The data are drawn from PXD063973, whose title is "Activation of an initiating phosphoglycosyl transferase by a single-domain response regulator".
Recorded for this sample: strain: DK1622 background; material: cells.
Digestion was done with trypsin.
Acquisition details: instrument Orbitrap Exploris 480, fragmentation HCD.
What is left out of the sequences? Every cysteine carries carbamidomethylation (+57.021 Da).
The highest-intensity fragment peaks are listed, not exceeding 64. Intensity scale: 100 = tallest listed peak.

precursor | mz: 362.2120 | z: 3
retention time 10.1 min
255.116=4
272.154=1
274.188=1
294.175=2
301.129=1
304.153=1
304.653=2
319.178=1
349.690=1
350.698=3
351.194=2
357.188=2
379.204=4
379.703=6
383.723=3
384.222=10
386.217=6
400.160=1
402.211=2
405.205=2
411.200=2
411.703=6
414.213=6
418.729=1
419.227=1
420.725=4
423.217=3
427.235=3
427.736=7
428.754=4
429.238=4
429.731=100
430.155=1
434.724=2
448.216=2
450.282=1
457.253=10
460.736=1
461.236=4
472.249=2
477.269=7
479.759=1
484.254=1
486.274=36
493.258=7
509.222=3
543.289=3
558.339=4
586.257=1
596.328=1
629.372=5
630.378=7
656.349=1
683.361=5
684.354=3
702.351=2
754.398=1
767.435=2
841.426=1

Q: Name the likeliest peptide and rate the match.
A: ILSASRPGGAR
P(correct): 99%

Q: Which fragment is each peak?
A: 457.253 = y5, 350.698 = y7^2+, 386.217 = y8^2+, 429.731 = y9^2+, 486.274 = y10^2+, 596.328 = y6-NH3, 683.361 = y7-NH3, 754.398 = y8-NH3, 841.426 = y9-NH3, 420.725 = y9-H2O^2+, 477.269 = y10-H2O^2+, 402.211 = internal-SASR